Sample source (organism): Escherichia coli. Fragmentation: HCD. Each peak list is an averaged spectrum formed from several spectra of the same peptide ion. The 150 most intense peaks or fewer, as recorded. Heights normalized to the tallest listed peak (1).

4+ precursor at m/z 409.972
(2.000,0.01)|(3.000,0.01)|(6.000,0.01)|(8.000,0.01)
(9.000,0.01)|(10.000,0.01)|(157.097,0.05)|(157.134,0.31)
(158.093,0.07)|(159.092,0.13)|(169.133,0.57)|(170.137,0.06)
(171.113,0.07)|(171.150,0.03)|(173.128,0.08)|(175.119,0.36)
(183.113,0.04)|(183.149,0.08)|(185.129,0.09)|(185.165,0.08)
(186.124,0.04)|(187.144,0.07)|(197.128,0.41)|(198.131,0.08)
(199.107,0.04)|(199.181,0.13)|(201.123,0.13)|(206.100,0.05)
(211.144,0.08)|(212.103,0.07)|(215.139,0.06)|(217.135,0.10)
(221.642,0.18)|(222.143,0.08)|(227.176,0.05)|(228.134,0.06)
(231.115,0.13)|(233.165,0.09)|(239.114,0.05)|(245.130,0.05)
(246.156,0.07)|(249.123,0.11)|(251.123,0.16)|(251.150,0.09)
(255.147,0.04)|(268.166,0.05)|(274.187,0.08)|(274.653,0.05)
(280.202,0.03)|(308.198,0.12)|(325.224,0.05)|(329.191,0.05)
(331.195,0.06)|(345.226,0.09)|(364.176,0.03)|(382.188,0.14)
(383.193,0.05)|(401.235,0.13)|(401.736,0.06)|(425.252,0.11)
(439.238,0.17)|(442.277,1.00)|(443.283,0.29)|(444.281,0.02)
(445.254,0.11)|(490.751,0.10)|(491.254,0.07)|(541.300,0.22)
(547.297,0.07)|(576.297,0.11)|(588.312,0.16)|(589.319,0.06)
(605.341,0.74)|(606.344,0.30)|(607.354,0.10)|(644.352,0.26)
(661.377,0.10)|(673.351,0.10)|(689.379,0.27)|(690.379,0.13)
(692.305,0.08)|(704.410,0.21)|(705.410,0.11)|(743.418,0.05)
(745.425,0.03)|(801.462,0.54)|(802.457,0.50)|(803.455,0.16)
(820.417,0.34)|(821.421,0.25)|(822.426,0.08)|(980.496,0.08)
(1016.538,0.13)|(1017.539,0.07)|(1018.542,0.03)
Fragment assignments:
mz,ion
175.119,y1
246.156,y2
345.226,y3
442.277,y4
221.642,y4++
605.341,y5
704.410,y6
801.462,y7
401.235,y7++
245.130,b2
382.188,b3
576.297,b5
689.379,b6
158.093,y1-NH3
425.252,y4-NH3
588.312,y5-NH3
364.176,b3-H2O
217.135,a2
661.377,a6
169.133,internal-PV-CO
171.113,internal-VA
183.149,internal-PL-CO
197.128,internal-PV
211.144,internal-PL
268.166,internal-PVA
308.198,internal-PPL
445.254,internal-HPPL
170.137,internal-PV-CO isotope
198.131,internal-PV isotope
222.143,y4++ isotope
383.193,b3 isotope
401.736,y7++ isotope
443.283,y4 isotope
444.281,y4 2nd isotope
589.319,y5-NH3 isotope
606.344,y5 isotope
607.354,y5 2nd isotope
690.379,b6 isotope
705.410,y6 isotope
802.457,y7 isotope
803.455,y7 2nd isotope
Likeliest peptide: FPHPPLM(ox)PVYPVAR 99%
Formula: C79H117N19O17S
Monoisotopic mass: 1635.8596 Da
Cleavages seen: 11 of 13
Order not fixed by the main ion series: F1-P2